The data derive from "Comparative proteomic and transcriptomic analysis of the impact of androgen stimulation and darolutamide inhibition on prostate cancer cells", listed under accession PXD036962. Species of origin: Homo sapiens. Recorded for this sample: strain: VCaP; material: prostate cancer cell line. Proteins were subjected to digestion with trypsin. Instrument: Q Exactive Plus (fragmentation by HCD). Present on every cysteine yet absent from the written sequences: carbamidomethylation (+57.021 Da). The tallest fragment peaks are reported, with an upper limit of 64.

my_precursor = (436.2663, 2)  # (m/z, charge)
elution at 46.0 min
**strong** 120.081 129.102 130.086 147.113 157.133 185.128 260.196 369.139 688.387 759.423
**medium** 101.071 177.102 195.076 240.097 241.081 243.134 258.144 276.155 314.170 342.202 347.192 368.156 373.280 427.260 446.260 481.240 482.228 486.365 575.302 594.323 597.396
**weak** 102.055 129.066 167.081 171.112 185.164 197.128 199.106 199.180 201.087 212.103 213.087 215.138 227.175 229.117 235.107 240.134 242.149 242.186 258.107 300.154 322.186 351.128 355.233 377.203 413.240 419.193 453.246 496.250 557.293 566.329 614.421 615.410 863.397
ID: QEQLLLK
Certainty: very high, 99%
Monoisotopic mass: 870.5175 Da; Error: +0.7 ppm; Matched intensity: 43%; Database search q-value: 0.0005; Protein match: Signal transducer and activator of transcription 1-alpha/beta (STAT1, P42224); Protein's organism: Homo sapiens; Measured neutral mass: 870.518 Da; Order taken from the database: Q1-E2
Ions assigned:
129.102: y1-H2O
147.113: y1
130.086: y1-NH3
260.196: y2
369.139: b3-NH3
481.240: b4-H2O
594.323: b5-H2O
373.280: y3
427.260: p-H2O++
241.081: b2-NH3
101.071: a1
240.097: b2-H2O
486.365: y4
597.396: y5-NH3
482.228: b4-NH3
368.156: b3-H2O
242.186: y2-H2O
102.055: immonium E
258.107: b2
355.233: internal QLL
614.421: y5